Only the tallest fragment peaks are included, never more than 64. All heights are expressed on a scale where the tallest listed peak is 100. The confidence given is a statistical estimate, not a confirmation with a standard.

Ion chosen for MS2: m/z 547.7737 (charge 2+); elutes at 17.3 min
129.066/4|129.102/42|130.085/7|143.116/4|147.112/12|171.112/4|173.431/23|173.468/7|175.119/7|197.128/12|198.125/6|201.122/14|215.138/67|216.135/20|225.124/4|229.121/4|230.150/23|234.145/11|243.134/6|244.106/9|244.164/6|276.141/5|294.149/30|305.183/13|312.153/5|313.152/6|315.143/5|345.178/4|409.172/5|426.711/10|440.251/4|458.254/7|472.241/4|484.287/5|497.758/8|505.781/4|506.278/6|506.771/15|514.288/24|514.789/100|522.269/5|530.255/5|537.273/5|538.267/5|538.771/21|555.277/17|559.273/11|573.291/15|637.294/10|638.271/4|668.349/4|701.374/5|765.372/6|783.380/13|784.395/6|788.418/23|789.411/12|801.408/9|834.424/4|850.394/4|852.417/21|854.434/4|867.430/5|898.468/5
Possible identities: {"EISKDIDM[Oxidation]K": "very high"}
Mods: oxidation on M8
Molecular formula: C45H79N11O18S
Theoretical neutral mass: 1093.5325 Da
Share of listed intensity explained: 49%
From protein: Glutathione hydrolase proenzyme (ggt, D5REI2)
Location: 372-380
Protein's organism: Fusobacterium nucleatum
Precursor neutral mass: 1093.533 Da
Order not shown by the fragments: E1-I2
Annotation: 215.138 -> a2, 129.102 -> y1-H2O, 294.149 -> y2, 230.150 -> y2-CH4SO, 788.418 -> y7-CH4SO, 538.771 -> p-H2O++, 852.417 -> y7, 555.277 -> b5-H2O, 573.291 -> b5, 783.380 -> b7-H2O, 147.112 -> y1, 426.711 -> y7++, 637.294 -> y5, 801.408 -> b7, 130.085 -> y1-NH3, 458.254 -> b4, 243.134 -> b2, 765.372 -> y6, 276.141 -> y2-H2O, 312.153 -> b3-H2O, 522.269 -> y4, 409.172 -> y3, 440.251 -> b4-H2O, 472.241 -> internal KDID, 345.178 -> y3-CH4SO, 668.349 -> b6-H2O, 225.124 -> b2-H2O

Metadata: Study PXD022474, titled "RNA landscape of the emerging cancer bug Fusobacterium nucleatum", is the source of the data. The sample originates from Fusobacterium nucleatum subsp. nucleatum ATCC 23726. Recorded for this sample: strain: ATCC 23726. The proteins had been digested by trypsin. MS instrument: Orbitrap Fusion | fragmentation: HCD.